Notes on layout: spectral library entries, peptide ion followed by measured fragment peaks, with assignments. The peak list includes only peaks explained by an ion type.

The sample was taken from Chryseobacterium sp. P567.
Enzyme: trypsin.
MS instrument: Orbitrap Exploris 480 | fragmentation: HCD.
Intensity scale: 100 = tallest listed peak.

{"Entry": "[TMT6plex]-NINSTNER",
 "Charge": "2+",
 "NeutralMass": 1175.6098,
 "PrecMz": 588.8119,
 "masses": [112.087,158.092,175.119,216.098,226.082,230.170,244.093,287.135,304.161,316.218,344.213,401.178,418.205,429.302,457.298,519.252,543.344,571.340,579.807,580.300,606.284,630.377,640.361,658.372,703.300,720.327,731.424,741.410,742.396,759.419,833.410,845.467,856.440,873.461,985.477],
 "heights": [12,16,100,4,4,52,7,7,8,13,60,13,6,18,34,7,5,46,31,54,14,9,7,28,9,33,10,11,4,27,35,6,4,29,5],
 "ion": ["immonium R-NH3","y_1-NH3","y_1","internal-TN","internal-NE-H2O","intact tag","internal-NE","y_2-NH3","y_2","a_1","b_1","y_3-NH3","y_3","a_2","b_2","y_4","a_3","b_3","precursor-H2O²⁺","precursor-NH3²⁺","y_5","a_4","b_4-H2O","b_4","y_6-NH3","y_6","a_5","b_5-H2O","b_5-NH3","b_5","y_7","a_6","b_6-NH3","b_6","b_7-NH3"]}
Estimated probability: 0.99

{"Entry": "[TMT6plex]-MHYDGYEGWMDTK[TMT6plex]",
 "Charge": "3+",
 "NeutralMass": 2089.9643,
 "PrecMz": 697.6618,
 "masses": [110.071,136.076,159.091,187.071,193.097,216.113,221.092,230.170,244.108,247.074,249.638,279.097,293.113,331.170,333.216,336.119,350.134,361.210,376.275,388.683,417.194,459.312,470.274,477.323,498.269,498.726,554.242,563.247,574.339,582.752,591.757,592.349,633.337,661.332,705.379,723.390,776.358,833.379,909.468,966.490,968.446,996.443,1077.522,1095.536,1097.491,1125.486,1182.507],
 "heights": [7,73,100,3,9,11,3,28,14,3,6,3,3,3,5,6,5,18,32,34,70,3,8,84,49,12,3,17,9,6,26,94,5,13,7,80,32,33,10,21,15,16,3,5,5,14,28],
 "ion": ["immonium H","immonium Y","immonium W","internal-EG","internal-GY-CO","internal-GW-CO","internal-GY","intact tag","internal-GW","internal-MD","b_2²⁺","internal-YD","internal-YE","b_3²⁺","a_1","internal-YDG","internal-GYE","b_1","y_1","b_4²⁺","b_5²⁺","y_2-H2O","a_2","y_2","b_2","b_6²⁺","b_7-H2O²⁺","b_7²⁺","y_3-H2O","b_8-H2O²⁺","b_8²⁺","y_3","a_3","b_3","y_4-H2O","y_4","b_4","b_5","y_5","y_6","a_6","b_6","y_7-H2O","y_7","a_7","b_7","b_8"]}
Estimated probability: 0.99

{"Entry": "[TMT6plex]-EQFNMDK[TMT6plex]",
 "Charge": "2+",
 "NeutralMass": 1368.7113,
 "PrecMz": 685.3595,
 "masses": [120.081,230.170,331.218,359.214,376.276,390.176,459.275,487.272,491.304,606.346,622.344,634.339,676.358,676.849,719.358,720.389,736.386,748.381,851.431,879.425,883.452,993.505,994.450,1011.515],
 "heights": [5,100,17,34,81,3,9,29,13,10,8,16,9,22,6,6,18,19,6,10,19,3,41,17],
 "ion": ["immonium F","intact tag","a_1","b_1","y_1","internal-QFN","a_2","b_2","y_2","a_3","y_3","b_3","precursor-H2O²⁺","precursor-NH3²⁺","y_4-NH3","a_4","y_4","b_4","a_5","b_5","y_5","y_6-H2O","b_6","y_6"]}
Estimated probability: 0.99